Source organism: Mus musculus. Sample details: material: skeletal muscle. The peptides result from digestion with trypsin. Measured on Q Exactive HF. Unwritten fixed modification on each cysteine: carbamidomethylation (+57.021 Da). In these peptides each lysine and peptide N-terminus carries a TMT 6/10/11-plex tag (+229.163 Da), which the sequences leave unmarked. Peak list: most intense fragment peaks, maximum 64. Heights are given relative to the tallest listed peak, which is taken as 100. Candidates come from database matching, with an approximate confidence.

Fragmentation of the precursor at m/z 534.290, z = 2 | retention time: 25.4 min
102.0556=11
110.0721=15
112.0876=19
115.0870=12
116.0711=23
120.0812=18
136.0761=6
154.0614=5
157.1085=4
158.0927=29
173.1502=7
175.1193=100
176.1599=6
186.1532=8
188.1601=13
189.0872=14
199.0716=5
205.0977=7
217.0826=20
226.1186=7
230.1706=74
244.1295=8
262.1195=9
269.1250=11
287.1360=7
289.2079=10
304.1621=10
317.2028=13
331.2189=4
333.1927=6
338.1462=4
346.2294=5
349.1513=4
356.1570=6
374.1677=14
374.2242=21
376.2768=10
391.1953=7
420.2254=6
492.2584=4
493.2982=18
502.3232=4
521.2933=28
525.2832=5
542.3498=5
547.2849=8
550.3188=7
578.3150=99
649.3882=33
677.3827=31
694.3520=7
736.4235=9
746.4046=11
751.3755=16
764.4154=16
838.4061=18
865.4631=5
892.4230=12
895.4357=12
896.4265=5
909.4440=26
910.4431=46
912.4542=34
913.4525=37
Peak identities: 175.1193: y1 +R; 304.1621: y2 +E; 391.1953: y3 +S; 547.2849: y5 +GV; 694.3520: y6 +F; 751.3755: y7 +G; 317.2028: b1 +S; 374.2242: b2 +G; 521.2933: b3 +F; 578.3150: b4 +G; 677.3827: b5 +V; 764.4154: b6 +S; 157.1085: y1-H2O; 158.0927: y1-NH3; 287.1360: y2-NH3; 374.1677: y3-NH3; 746.4046: b6-H2O; 289.2079: a1; 346.2294: a2; 493.2982: a3; 550.3188: a4; 649.3882: a5; 736.4235: a6; 525.2832: precursor-H2O++; 189.0872: internal SE-CO; 199.0716: internal SE-H2O; 205.0977: internal GF; 217.0826: internal SE; 226.1186: internal GVS-H2O; 244.1295: internal GVS; 262.1195: internal GFG; 102.0556: immonium E; 112.0876: immonium R-NH3; 120.0812: immonium F; 230.1706: tag ion
Suggested sequence: SGFGVSER
Est. probability: 99%
Modifications: only the fixed ones; Calculated mass: 1066.5610 Da; Matched intensity: 66%; Bond coverage: 7 of 7; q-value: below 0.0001; From protein: Junctophilin-2 (Jph2, Q9ET78); Protein positions: 295-302; Observed mass: 1066.565 Da; Order not shown by the fragments: none